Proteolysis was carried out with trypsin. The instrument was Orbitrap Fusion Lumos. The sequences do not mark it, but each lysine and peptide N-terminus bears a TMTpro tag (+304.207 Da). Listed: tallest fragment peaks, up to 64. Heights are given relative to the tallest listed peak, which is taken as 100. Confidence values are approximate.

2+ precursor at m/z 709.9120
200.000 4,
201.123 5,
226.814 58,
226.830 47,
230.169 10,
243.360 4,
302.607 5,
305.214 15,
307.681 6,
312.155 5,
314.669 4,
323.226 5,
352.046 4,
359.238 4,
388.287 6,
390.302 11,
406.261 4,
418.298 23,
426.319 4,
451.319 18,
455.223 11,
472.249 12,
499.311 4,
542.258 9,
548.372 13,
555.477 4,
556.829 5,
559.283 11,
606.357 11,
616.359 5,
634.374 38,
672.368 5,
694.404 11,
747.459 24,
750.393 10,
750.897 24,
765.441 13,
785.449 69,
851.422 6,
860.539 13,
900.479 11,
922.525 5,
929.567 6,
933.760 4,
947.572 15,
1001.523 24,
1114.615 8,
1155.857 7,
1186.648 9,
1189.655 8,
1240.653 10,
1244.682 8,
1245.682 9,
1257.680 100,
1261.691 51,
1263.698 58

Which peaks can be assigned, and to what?
y4 = 472.249, y5 = 559.283, y6 = 672.368, y7 = 785.449, y8 = 900.479, y9 = 1001.523, b1 = 418.298, b3 = 634.374, b4 = 747.459, b5 = 860.539, b6 = 947.572, y4-NH3 = 455.223, y5-NH3 = 542.258, b3-H2O = 616.359, b6-H2O = 929.567, a1 = 390.302, tag ion = 305.214

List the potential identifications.
LTDIISPAER
Assignment confidence: almost certain

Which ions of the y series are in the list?
y4, y5, y6, y7, y8 and y9.

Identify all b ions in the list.
b1, b3, b4, b5 and b6.